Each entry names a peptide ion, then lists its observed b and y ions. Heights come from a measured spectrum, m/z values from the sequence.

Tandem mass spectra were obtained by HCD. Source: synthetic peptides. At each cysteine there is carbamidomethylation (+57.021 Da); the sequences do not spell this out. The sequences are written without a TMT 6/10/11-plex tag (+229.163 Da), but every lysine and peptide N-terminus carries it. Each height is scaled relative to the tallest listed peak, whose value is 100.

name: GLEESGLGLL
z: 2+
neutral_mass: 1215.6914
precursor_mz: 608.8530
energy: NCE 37
peak_list:
  132.1019: 9  # y1
  245.1860: 11  # y2
  287.1917: 3  # b1
  302.2074: 1  # y3
  400.2757: 10  # b2
  529.3184: 19  # b3
  658.3609: 18  # b4
  745.3929: 13  # b5
  802.4144: 100  # b6
  915.4985: 26  # b7
  972.5200: 94  # b8
  1085.6040: 3  # b9

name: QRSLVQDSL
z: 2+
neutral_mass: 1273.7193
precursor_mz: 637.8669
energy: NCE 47
peak_list:
  132.1019: 65  # y1
  219.1339: 56  # y2
  357.7266: 60  # b4++
  358.2288: 72  # b1
  407.2608: 35  # b5++
  462.2195: 2  # y4
  471.2901: 56  # b6++
  514.3299: 21  # b2
  528.8036: 100  # b7++
  572.3196: 5  # b8++
  601.3619: 21  # b3
  714.4460: 37  # b4
  813.5144: 28  # b5
  917.5051: 5  # y8
  941.5730: 5  # b6
  1056.6000: 12  # b7

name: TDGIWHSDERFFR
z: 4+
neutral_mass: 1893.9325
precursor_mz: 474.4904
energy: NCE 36
peak_list:
  175.1190: 37  # y1
  313.1821: 10  # y4++
  322.1874: 8  # y2
  365.1773: 8  # y8+++
  377.7034: 100  # y5++
  427.2037: 3  # y9+++
  446.2448: 40  # b2
  469.2558: 15  # y3
  470.2479: 7  # b6++
  478.7329: 32  # y7++
  503.2663: 74  # b3
  547.2623: 51  # y8++
  571.2774: 6  # b8++
  616.3503: 50  # b4
  640.3020: 25  # y9++
  754.3995: 4  # y5
  802.4297: 10  # b5

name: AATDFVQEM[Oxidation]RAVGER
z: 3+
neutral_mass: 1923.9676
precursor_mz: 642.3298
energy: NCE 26
peak_list:
  175.1190: 50  # y1
  417.7162: 33  # y7++
  588.3190: 100  # b4
  669.3351: 67  # y11++
  735.3875: 33  # b5
  875.9352: 50  # b14++
  1091.5570: 17  # b8

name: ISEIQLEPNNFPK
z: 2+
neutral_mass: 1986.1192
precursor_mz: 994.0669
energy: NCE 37
peak_list:
  343.2543: 26  # b1
  376.2757: 16  # y1
  430.2863: 13  # b2
  473.3285: 100  # y2
  559.3289: 55  # b3
  620.3969: 14  # y3
  672.4130: 29  # b4
  734.4398: 8  # y4
  800.4716: 54  # b5
  848.4828: 3  # y5
  913.5556: 25  # b6
  945.5355: 41  # y6
  1042.5981: 41  # b7
  1074.5781: 5  # y7
  1187.6622: 4  # y8
  1253.6938: 2  # b9
  1315.7208: 2  # y9
  1367.7368: 3  # b10
  1428.8048: 1  # y10
  1514.8052: 2  # b11
  1644.8794: 1  # y12

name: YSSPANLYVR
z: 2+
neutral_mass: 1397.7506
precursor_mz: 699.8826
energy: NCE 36
peak_list:
  175.1190: 87  # y1
  274.1874: 9  # y2
  393.2336: 55  # b1
  437.2507: 10  # y3
  480.2656: 27  # b2
  550.3348: 3  # y4
  567.2976: 51  # b3
  664.3777: 4  # y5
  735.3875: 37  # b5
  832.4676: 53  # y7
  849.4304: 100  # b6
  919.4996: 26  # y8
  962.5145: 66  # b7
  1006.5316: 81  # y9
  1125.5778: 28  # b8
  1224.6462: 23  # b9

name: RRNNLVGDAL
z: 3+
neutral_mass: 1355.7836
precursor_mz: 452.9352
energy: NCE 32
peak_list:
  132.1019: 15  # y1
  203.1390: 3  # y2
  385.7328: 2  # b4++
  442.2748: 1  # b5++
  491.8090: 2  # b6++
  520.3198: 4  # b7++
  577.8333: 100  # b8++
  613.3518: 16  # b9++

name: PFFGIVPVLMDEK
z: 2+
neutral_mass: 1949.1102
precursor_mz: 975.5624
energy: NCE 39
peak_list:
  327.2230: 5  # b1
  376.2757: 78  # y1
  474.2914: 60  # b2
  505.3183: 100  # y2
  620.3453: 24  # y3
  621.3598: 51  # b3
  678.3813: 84  # b4
  751.3857: 15  # y4
  791.4653: 72  # b5
  864.4698: 12  # y5
  890.5338: 44  # b6
  963.5382: 2  # y6
  987.5865: 2  # b7
  1060.5909: 38  # y7
  1086.6549: 4  # b8
  1159.6594: 7  # y8
  1199.7390: 3  # b9
  1272.7435: 1  # y9
  1329.7649: 3  # y10
  1330.7794: 9  # b10
  1445.8064: 1  # b11

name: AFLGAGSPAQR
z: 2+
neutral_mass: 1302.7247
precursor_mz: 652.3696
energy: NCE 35
peak_list:
  175.1190: 80  # y1
  301.2073: 100  # b1
  303.1775: 7  # y2
  374.2146: 4  # y3
  448.2757: 76  # b2
  471.2674: 23  # y4
  558.2994: 5  # y5
  561.3598: 38  # b3
  615.3209: 16  # y6
  618.3813: 29  # b4
  686.3580: 11  # y7
  689.4184: 21  # b5
  743.3795: 51  # y8
  746.4398: 25  # b6
  833.4719: 45  # b7
  856.4636: 28  # y9
  1001.5618: 9  # b9
  1003.5320: 28  # y10
  1129.6204: 9  # b10

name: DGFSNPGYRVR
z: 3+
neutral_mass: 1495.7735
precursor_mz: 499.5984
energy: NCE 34
peak_list:
  175.1190: 98  # y1
  215.6479: 2  # y3++
  274.1874: 22  # y2
  297.1795: 6  # y4++
  325.6903: 2  # y5++
  345.1971: 52  # b1
  374.2166: 100  # y6++
  402.2186: 55  # b2
  430.2885: 6  # y3
  431.2381: 11  # y7++
  474.7541: 9  # y8++
  548.2883: 5  # y9++
  549.2870: 73  # b3
  576.7991: 78  # y10++
  593.3518: 8  # y4
  612.3040: 34  # b9++
  636.3190: 62  # b4
  650.3733: 11  # y5
  661.8382: 19  # b10++
  747.4260: 23  # y6
  750.3620: 70  # b5
  861.4689: 3  # y7
  904.4362: 3  # b7

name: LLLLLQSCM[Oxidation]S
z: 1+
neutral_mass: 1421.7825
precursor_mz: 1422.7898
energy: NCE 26
peak_list:
  343.2543: 10  # b1
  456.3383: 12  # b2
  569.4224: 43  # b3
  682.5065: 78  # b4
  741.2906: 9  # y6
  795.5905: 96  # b5
  854.3746: 5  # y7
  923.6491: 100  # b6
  967.4587: 6  # y8
  1010.6812: 45  # b7
  1170.7118: 31  # b8
  1317.7472: 27  # b9